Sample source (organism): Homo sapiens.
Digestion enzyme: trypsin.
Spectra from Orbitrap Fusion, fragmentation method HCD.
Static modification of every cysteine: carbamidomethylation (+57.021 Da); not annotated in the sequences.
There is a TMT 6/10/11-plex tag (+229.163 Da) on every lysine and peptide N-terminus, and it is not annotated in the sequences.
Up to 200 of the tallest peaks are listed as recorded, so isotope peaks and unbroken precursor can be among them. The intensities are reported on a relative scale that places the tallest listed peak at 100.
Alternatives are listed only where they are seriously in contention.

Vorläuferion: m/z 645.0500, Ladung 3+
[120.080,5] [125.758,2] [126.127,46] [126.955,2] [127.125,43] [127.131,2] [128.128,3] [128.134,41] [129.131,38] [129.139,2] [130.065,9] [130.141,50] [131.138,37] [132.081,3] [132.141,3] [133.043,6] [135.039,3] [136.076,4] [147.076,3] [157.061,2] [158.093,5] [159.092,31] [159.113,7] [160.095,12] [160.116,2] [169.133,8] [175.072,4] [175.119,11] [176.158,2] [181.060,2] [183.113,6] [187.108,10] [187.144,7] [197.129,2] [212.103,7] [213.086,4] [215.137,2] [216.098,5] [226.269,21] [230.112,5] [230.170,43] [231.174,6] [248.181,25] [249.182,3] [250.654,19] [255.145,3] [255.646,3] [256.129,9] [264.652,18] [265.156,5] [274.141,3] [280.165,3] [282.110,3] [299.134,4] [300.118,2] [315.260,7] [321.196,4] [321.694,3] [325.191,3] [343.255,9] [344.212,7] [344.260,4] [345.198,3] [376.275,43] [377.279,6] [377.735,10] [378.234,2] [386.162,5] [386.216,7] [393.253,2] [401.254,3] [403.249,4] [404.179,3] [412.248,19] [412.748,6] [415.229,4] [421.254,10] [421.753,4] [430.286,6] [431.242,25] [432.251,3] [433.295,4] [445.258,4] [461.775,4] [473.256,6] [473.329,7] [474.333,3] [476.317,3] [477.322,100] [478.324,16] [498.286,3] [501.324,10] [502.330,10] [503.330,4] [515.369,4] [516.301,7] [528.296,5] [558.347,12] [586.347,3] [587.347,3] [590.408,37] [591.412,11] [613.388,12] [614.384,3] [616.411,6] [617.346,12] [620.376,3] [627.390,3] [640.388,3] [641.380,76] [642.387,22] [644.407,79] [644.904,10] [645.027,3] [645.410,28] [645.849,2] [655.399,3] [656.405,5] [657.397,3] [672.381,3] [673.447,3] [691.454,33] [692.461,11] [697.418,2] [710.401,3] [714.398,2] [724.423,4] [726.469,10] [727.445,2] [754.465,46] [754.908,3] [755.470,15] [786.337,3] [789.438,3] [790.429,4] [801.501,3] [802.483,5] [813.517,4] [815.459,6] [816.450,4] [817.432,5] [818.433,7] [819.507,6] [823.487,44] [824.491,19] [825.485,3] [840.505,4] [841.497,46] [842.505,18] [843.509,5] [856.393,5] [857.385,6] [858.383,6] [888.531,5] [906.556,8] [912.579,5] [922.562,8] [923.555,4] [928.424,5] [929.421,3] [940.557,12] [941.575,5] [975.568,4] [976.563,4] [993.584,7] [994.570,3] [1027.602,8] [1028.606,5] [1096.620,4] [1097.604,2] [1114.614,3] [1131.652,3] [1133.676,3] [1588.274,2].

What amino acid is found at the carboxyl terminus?
Lysine, written K.

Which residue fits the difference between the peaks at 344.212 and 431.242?
They sit 87.030 apart, and that matches serine (S) (residue mass 87.032).

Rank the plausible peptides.
- NSPLLSVSSQTITK (confidence 0.99)

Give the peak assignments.
376.275 = y1, 477.322 = y2, 590.408 = y3, 691.454 = y4, 819.507 = y5, 906.556 = y6, 993.584 = y7, 344.212 = b1, 431.242 = b2, 528.296 = b3, 641.380 = b4, 754.465 = b5, 841.497 = b6, 940.557 = b7, 1027.602 = b8, 1114.614 = b9, 673.447 = y4-H2O, 801.501 = y5-H2O, 802.483 = y5-NH3, 401.254 = y5-H2O 2+, 888.531 = y6-H2O, 445.258 = y6-NH3 2+, 975.568 = y7-H2O, 976.563 = y7-NH3, 823.487 = b6-H2O, 922.562 = b7-H2O, 1096.620 = b9-H2O, 1097.604 = b9-NH3, 403.249 = a2, 613.388 = a4, 726.469 = a5, 147.076 = int. SS-CO, 157.061 = int. SS-H2O, 159.113 = int. SV-CO, 175.072 = int. SS, 187.108 = int. SV, 187.144 = int. TI-CO, 197.129 = int. TI-H2O, 212.103 = int. QT-H2O, 215.137 = int. TI, 216.098 = int. SQ, 230.112 = int. QT, 256.129 = int. SVS-H2O, 274.141 = int. SVS, 404.179 = int. SSQT, 230.170 = cleaved tag, 126.127 = reporter, 127.125 = reporter, 127.131 = reporter, 128.128 = reporter, 128.134 = reporter, 129.131 = reporter, 129.139 = reporter, 130.141 = reporter, 131.138 = reporter, 132.141 = reporter iso1, 160.116 = int. SV-CO iso1, 231.174 = cleaved tag iso1, 377.279 = y1 iso1, 478.324 = y2 iso1, 591.412 = y3 iso1, 642.387 = b4 iso1, 692.461 = y4 iso1, 755.470 = b5 iso1, 824.491 = b6-H2O iso1, 842.505 = b6 iso1, 843.509 = b6 iso2, 1028.606 = b8 iso1

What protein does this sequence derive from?
RING finger protein 214 (RNF214, Q8ND24), residues 46 to 59.

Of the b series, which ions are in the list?
b1, b2, b3, b4, b5, b6, b7, b8 and b9.

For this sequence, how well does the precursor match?
The theoretical value, m/z 645.0505, yields a relative error of -0.8 ppm.